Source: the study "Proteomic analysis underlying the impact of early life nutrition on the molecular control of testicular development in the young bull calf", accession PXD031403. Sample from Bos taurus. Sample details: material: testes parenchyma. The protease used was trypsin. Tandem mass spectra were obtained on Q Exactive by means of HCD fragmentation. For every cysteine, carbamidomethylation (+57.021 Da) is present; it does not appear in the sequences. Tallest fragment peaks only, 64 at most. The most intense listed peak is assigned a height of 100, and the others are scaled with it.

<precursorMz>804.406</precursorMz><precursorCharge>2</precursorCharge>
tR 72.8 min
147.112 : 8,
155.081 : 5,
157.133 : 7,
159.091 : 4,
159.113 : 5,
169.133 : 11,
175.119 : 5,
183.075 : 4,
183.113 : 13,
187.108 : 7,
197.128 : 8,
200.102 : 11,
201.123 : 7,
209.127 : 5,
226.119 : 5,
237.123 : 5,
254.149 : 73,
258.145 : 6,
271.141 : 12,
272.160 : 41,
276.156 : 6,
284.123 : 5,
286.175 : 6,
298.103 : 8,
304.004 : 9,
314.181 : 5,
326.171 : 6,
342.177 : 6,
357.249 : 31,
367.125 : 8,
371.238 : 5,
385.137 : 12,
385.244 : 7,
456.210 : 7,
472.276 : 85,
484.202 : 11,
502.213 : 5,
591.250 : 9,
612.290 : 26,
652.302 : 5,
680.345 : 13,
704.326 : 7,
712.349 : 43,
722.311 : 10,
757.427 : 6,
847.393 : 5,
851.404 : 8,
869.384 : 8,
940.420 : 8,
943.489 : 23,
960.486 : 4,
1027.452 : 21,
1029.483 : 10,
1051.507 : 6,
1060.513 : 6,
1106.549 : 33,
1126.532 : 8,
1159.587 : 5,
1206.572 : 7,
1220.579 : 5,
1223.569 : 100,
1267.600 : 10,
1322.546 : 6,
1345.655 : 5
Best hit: LSAIPVSAFCNAETK, probability 0.95
Mods: only the fixed ones
Elemental formula: C70H114N18O23S
Share of listed intensity explained: 43%
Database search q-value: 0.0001
Measured neutral mass: 1606.797 Da
Residues whose order the peaks leave open: L1-S2, C10-T14
Assignments:
- y1, 147.11
- b2-H2O, 183.11
- b2, 201.12
- b3-H2O, 254.15
- internal-VSA, 258.15
- b3, 272.16
- a4, 357.25
- b4, 385.24
- y11 2+, 612.29
- y6, 722.31
- y7, 869.38
- y8, 940.42
- y9, 1027.45
- y10, 1126.53
- y11, 1223.57